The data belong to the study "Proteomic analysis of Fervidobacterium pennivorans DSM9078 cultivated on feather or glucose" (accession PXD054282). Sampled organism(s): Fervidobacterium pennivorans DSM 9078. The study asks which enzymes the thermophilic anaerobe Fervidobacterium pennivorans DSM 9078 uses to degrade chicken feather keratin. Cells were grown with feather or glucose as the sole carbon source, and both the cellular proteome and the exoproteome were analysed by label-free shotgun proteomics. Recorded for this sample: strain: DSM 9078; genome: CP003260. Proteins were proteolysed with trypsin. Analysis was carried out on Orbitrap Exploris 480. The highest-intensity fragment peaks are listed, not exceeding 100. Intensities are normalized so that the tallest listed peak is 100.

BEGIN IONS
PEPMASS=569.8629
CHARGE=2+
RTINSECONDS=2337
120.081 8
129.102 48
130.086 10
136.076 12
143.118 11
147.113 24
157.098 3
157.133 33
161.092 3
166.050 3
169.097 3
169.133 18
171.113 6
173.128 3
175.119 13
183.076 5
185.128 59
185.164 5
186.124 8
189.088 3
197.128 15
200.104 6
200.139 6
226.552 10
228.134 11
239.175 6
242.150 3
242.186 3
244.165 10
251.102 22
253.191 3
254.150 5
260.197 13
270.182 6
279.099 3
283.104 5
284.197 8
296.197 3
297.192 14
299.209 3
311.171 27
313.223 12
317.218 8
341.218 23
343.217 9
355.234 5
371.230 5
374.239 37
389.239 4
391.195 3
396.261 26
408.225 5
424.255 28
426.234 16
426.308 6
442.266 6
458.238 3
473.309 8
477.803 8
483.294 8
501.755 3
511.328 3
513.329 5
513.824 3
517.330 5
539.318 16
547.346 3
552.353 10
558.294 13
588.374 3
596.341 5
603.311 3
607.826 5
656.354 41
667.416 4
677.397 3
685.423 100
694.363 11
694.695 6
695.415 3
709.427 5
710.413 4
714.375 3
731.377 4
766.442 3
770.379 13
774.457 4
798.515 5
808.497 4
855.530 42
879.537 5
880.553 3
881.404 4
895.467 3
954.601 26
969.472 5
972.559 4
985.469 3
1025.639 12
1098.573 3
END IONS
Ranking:
1. IAVGIPAKEIK [almost certain]
Chemical formula: C53H95N13O14; Explained intensity: 49%; Backbone bonds with an ion: 10 of 10
Fragment ions: 685.423 is y6, 185.128 is b2, 129.102 is y1-H2O, 855.530 is y8, 157.133 is a2, 954.601 is y9, 147.113 is y1, 341.218 is b4, 426.234 is internal PAKE, 539.318 is internal PAKEI, 297.192 is internal PAK, 260.197 is y2, 1025.639 is y10, 313.223 is a4, 228.134 is internal AVG, 130.086 is y1-NH3, 343.217 is y6++, 477.803 is y9++, 284.197 is b3, 270.182 is internal VGI, 442.266 is internal AKEI, 517.330 is y4, 879.537 is b9, 798.515 is y7, 371.230 is y3-H2O, 667.416 is y6-H2O, 389.239 is y3, 588.374 is y5, 242.186 is y2-H2O